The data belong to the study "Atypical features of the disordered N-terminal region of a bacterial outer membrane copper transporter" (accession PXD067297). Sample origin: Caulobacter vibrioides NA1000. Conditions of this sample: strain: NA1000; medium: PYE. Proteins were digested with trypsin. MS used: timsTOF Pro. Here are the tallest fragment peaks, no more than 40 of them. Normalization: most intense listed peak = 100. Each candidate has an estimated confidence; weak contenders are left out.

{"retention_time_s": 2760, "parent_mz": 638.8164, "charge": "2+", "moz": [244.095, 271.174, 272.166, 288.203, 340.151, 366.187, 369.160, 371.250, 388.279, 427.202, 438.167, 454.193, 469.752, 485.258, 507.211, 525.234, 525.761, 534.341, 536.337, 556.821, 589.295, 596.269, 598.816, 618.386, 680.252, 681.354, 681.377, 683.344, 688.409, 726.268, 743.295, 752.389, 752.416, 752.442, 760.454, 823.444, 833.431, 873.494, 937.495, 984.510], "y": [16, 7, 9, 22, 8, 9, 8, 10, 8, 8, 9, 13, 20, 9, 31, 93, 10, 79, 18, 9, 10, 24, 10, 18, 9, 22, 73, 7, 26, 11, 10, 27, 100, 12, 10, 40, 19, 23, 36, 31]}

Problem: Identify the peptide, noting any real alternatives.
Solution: [-17.0265]-QVENAAM[+15.9949]FVLR (strong, 90%)

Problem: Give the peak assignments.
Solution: y6 (752.416); b5 (525.234); y4 (534.341); y5 (681.377); y7 (823.444); y8 (937.495); b6 (596.269); y8-64 (873.494); y2 (288.203); internal-EN (244.095); b4 (454.193); b7-17 (726.268); b7 (743.295); b3 (340.151); y2-17 (271.174)

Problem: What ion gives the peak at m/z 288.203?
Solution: Ion: y2. m/z: 288.203. Corresponds to the last 2 residues (LR), charge 1+.

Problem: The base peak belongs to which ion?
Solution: The m/z 752.416 peak is y6, meaning the last 6 residues (AMFVLR), charge 1+.

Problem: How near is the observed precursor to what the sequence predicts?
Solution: Expected m/z 638.8214; deviation -7.8 ppm.